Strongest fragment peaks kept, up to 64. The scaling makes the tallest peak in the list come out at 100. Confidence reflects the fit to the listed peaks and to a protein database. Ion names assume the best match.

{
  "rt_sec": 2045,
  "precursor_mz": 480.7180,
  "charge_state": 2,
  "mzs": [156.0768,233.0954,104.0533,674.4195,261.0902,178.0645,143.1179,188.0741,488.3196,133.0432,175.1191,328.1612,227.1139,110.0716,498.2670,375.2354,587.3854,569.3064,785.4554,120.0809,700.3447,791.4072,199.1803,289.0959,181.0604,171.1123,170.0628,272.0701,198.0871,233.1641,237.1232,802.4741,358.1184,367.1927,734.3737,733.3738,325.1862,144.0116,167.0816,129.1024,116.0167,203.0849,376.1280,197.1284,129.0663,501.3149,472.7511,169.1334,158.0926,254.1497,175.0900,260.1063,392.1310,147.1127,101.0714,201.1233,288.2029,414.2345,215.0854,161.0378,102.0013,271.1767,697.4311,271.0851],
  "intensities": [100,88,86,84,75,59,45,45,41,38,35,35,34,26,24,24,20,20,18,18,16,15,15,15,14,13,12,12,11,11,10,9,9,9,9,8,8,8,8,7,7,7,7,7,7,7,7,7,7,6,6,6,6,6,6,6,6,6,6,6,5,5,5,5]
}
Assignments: 156.0768 [y1], 227.1139 [y2], 328.1612 [y3], 498.2670 [y5], 569.3064 [y6], 700.3447 [y7], 261.0902 [b2], 392.1310 [b3], 233.0954 [a2], 260.1063 [MAG internal], 104.0533 [immonium M], 110.0716 [immonium H]
Proposed peptide: MEMAGITAH - secure
Modified residues: none
Chemical formula: C39H65N11O13S2
From protein: Uncharacterized protein (CHLRE_03g200950v5, A8IXN7)
Order taken from the database: M1-E2, G5-I6

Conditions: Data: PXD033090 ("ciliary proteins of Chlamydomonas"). The sample was obtained from Chlamydomonas reinhardtii. Conditions of this sample: strain: 21gr (CC-1690, mt+); genotype: wild type; material: cilia. enzyme=trypsin. Instrument and fragmentation method: Q Exactive HF, HCD.